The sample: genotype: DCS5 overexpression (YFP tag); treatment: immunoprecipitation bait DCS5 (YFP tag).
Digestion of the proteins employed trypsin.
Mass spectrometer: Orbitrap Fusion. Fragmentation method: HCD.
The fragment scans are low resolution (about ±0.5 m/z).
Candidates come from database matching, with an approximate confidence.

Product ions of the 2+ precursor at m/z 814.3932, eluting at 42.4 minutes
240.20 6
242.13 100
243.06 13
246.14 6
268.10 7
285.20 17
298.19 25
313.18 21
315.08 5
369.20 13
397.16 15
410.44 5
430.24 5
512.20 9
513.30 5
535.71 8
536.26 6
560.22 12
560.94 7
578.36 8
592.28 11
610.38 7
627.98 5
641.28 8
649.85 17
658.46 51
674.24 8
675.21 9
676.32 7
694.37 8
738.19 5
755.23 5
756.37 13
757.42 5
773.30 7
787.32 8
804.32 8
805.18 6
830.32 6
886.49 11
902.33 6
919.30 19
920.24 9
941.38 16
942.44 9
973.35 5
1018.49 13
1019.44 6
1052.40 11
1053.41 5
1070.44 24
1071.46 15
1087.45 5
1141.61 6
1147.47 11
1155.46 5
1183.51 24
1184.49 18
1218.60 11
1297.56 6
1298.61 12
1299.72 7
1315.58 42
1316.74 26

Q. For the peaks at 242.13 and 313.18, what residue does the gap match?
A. It works out to 71.05, which fits alanine (A) (residue mass 71.04).

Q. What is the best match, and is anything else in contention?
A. AGLAPAEVDEDGKEIN 99%

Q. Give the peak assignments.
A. 242.13 -> b3 | 246.14 -> y2 | 285.20 -> a4 | 313.18 -> b4 | 560.22 -> y5 | 592.28 -> b7-H2O | 610.38 -> b7 | 658.46 -> y12²⁺ | 675.21 -> y6 | 787.32 -> y7-NH3 | 804.32 -> y7 | 902.33 -> y8-NH3 | 919.30 -> y8 | 920.24 -> y8 M+1 | 1018.49 -> y9 | 1019.44 -> y9 M+1 | 1147.47 -> y10 | 1218.60 -> y11 | 1297.56 -> y12-H2O | 1298.61 -> y12-NH3 | 1299.72 -> y12-NH3 M+1 | 1315.58 -> y12 | 1316.74 -> y12 M+1